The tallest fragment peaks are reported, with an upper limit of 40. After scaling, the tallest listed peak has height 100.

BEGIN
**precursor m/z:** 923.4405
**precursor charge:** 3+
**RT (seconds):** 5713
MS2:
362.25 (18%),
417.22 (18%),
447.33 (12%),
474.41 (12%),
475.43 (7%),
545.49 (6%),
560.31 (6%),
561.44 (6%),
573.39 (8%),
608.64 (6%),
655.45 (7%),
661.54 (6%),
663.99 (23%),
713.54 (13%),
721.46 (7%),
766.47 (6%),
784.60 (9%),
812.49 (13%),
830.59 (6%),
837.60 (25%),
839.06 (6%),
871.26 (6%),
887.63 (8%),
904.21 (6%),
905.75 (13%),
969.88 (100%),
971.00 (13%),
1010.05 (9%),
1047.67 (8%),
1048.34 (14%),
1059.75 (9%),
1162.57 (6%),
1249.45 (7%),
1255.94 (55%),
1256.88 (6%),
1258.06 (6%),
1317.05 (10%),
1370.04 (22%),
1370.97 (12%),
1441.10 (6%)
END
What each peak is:
- y5, 721.46
- y16 2+, 969.88
- y18 2+ +GV, 1047.67
- y22 2+, 1255.94
- y22 3+, 837.60
- b8, 830.59
- y17-H2O 2+, 1010.05
- b8-H2O, 812.49
- b13-H2O 2+, 655.45
Top hit: EQPFGDGVPLDGDDPEHIQWIFQK selected as M+1
P(correct): 0.45
Other contenders: EQPFGDGVPLDGDDPEHIQ(deam)WIFQK (0.05); EQPFGDGVPLDGDDPEHIQWIFQ(deam)K (0.05)

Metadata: This sample is of Mus musculus origin. The peptides result from digestion with trypsin. Recorded with CID fragmentation (instrument: LTQ Orbitrap Elite). Expect fragment mass errors of up to 0.5 m/z.